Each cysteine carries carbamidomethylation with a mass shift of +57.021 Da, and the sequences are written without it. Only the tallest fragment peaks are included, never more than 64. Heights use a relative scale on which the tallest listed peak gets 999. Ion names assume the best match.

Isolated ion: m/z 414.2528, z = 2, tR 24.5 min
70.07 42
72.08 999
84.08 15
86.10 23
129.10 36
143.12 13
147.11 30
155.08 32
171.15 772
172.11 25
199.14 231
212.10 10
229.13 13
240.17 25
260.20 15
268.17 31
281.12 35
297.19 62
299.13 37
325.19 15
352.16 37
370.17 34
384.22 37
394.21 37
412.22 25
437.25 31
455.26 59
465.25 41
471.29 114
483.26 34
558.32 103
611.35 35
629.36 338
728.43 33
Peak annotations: 70.07 [immonium P], 72.08 [immonium V], 84.08 [immonium K-NH3], 86.10 [immonium L/I], 129.10 [y1-H2O+], 147.11 [y1+], 155.08 [int. GP], 171.15 [a2+], 199.14 [b2+], 212.10 [int. GPG], 260.20 [y2+], 268.17 [int. PGI], 299.13 [int. SGPG], 325.19 [int. GPGI], 471.29 [y5+], 558.32 [y6+], 611.35 [y7-H2O+], 629.36 [y7+], 728.43 [y8+]
Peptide: VVASGPGIK
Reliability: 99%
Modified residues: none; Theoretical neutral mass: 826.4913 Da; Precursor error: -0.2 ppm; Matched intensity: 85%; Backbone bonds with an ion: 6 of 8; From protein: Filamin-A (DPMN_032751, A0A9D4RKE0)

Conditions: The sample derives from Dreissena polymorpha. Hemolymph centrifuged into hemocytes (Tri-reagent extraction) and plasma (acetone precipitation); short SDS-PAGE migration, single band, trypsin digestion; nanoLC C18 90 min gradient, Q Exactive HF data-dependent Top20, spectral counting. The protease used was trypsin. Analysis was carried out on Q Exactive HF.